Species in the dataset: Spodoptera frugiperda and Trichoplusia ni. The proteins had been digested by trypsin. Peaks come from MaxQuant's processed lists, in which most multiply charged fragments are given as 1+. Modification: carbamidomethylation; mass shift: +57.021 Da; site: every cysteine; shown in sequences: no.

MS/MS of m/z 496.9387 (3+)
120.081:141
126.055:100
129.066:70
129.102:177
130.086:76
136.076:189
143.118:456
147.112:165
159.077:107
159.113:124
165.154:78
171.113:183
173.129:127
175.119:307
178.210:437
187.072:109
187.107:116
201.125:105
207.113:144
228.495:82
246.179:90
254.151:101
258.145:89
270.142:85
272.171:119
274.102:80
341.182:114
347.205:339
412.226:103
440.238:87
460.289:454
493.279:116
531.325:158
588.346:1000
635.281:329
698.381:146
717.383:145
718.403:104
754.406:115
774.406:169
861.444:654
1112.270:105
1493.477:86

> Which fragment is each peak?
588.346 [y6+]; 861.444 [y9+]; 143.118 [a2+]; 460.289 [y4+]; 347.205 [y3+]; 175.119 [y1+]; 171.113 [b2+]; 774.406 [y8+]; 531.325 [y5+]; 717.383 [y7+]; 173.129 [VT-CO internal]; 159.113 [VS-CO internal]; 187.107 [VS internal]; 754.406 [b9-H2O+]; 187.072 [GE internal]; 159.077 [SA internal]; 201.125 [VT internal]; 254.151 [b3-H2O+]; 258.145 [VSA internal]; 440.238 [y14+++]; 274.102 [SGE internal]; 129.066 [GA internal]

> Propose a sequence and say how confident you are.
AVTVSAVSGEGALTAR, secure, 99%